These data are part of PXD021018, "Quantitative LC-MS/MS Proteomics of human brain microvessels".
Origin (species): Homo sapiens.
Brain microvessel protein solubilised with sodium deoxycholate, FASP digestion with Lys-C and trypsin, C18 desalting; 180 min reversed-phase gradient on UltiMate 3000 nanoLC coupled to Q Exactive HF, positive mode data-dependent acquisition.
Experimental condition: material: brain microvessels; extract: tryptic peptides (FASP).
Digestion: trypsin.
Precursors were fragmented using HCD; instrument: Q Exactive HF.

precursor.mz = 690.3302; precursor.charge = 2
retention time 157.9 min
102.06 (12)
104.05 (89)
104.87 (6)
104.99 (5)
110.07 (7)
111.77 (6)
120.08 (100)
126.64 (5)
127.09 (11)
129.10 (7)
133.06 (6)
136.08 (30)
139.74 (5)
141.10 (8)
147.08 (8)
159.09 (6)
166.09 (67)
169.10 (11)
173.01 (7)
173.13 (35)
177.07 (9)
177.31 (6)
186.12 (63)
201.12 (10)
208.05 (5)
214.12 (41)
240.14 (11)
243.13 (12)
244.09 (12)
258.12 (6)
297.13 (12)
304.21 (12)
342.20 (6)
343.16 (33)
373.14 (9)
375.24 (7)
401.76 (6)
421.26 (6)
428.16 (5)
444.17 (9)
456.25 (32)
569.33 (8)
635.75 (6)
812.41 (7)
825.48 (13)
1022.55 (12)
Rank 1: NVELINEEAAMF (99%)
Mods: none | Intensity explained: 65% | Cleavages seen: 7 of 11 | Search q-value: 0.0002 | Taxon: Homo sapiens | Observed mass: 1378.646 Da | Termini: one end was not made by the enzyme
Explained peaks:
  166.09 y1
  297.13 y2
  214.12 b2
  343.16 b3
  456.25 b4
  569.33 b5
  812.41 b7
  186.12 a2
  243.13 EL internal
  244.09 NE internal
  342.20 VEL internal
  373.14 NEE internal
  444.17 NEEA internal
  102.06 Imm-E
  104.05 Imm-M
  120.08 Imm-F